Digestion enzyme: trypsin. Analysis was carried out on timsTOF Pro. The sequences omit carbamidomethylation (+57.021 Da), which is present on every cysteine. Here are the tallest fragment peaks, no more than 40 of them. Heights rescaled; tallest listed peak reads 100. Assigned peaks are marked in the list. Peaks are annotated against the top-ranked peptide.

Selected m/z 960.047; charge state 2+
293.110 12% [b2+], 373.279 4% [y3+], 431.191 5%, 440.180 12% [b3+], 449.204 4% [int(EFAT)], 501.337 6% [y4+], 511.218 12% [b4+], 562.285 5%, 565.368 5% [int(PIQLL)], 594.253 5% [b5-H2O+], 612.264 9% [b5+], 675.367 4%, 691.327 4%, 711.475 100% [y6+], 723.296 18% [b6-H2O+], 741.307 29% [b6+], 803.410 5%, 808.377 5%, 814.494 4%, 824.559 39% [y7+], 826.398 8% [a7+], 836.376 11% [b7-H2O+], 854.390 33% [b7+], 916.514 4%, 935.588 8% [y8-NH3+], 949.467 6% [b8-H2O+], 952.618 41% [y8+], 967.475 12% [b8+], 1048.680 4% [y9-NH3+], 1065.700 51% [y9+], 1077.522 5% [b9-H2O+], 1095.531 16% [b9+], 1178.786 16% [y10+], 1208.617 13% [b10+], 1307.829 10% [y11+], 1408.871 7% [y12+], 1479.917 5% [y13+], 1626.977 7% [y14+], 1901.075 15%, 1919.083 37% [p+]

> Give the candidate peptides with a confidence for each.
{"YEFATEILQIPIQLLK": 0.99}